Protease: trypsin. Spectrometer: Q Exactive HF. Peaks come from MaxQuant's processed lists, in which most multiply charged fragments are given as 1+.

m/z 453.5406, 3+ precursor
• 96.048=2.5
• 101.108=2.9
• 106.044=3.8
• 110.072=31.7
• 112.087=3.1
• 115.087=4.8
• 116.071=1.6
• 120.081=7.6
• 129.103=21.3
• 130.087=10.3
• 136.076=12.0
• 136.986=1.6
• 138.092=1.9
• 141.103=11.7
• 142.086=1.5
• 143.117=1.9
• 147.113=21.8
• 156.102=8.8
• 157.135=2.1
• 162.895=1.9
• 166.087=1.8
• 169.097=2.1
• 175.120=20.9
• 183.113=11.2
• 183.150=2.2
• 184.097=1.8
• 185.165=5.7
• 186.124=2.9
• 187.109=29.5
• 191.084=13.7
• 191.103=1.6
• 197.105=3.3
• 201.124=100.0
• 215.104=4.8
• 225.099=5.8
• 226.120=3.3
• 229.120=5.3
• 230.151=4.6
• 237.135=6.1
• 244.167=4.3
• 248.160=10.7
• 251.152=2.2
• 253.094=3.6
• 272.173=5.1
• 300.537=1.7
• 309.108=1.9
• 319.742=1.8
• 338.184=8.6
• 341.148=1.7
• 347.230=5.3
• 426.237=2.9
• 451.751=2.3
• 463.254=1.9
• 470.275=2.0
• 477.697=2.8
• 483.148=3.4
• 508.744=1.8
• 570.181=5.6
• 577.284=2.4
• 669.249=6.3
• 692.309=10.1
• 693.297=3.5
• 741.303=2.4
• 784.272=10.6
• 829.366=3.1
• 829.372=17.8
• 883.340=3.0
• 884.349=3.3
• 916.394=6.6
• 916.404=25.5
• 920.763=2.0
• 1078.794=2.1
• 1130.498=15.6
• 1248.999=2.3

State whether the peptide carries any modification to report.
The answer is no.

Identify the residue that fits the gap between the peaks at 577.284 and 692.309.
With a residue mass of 115.027, aspartate (D) matches the gap of 115.025.

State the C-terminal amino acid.
Lysine, symbol K.

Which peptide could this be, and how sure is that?
* DIDVSHDDDVTK - very high

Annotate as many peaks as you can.
101.108 -> imm(K) | 110.072 -> imm(H) | 116.071 -> y2-NH3²⁺ | 129.103 -> y1-H2O | 130.087 -> y1-NH3 | 147.113 -> y1 | 169.097 -> int(VS-H2O) | 187.109 -> int(VS) | 197.105 -> int(SH-CO) | 201.124 -> a2 | 215.104 -> int(DV) | 225.099 -> int(SH) | 229.120 -> b2 | 230.151 -> y2-H2O | 248.160 -> y2 | 253.094 -> int(HD) | 347.230 -> y3 | 483.148 -> int(HDDD) | 577.284 -> y5 | 692.309 -> y6 | 829.366 -> y7 | 916.404 -> y8 | 1130.498 -> y10

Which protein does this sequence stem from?
Multifunctional 2-oxoglutarate metabolism enzyme (kgd, A0ABY3YYC2), residues 421 to 432.